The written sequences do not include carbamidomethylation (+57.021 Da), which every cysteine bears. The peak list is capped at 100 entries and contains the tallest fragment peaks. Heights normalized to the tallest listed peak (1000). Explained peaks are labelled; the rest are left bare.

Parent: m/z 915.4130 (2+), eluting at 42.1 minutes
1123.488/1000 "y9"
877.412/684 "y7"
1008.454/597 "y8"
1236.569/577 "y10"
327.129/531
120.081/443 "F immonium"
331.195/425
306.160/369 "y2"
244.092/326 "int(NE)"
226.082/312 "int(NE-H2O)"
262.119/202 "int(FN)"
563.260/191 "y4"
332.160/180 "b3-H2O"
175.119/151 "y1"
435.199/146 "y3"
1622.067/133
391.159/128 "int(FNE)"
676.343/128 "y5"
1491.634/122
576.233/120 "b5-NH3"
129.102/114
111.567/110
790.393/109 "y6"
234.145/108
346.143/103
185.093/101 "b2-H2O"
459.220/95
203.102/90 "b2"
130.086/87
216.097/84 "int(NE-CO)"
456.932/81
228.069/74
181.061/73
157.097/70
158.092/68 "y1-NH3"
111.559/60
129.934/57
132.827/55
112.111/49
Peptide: TTFNEIDMSNIQEMR picked at isotope +1
Confidence: high, 90%
PTMs: none; Elemental formula: C75H121N21O28S2; Protein: Dihydrolipoyllysine-residue succinyltransferase component of 2-oxoglutarate dehydrogenase complex, mitochondrial (DLST, P36957); Protein positions: 249-263; Protein's organism: Homo sapiens; Observed mass: 1828.811 Da (M+1 peak); Order not fixed by the main ion series: F3-E5

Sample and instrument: Taxon: Homo sapiens. The technique used to fragment the peptides was HCD.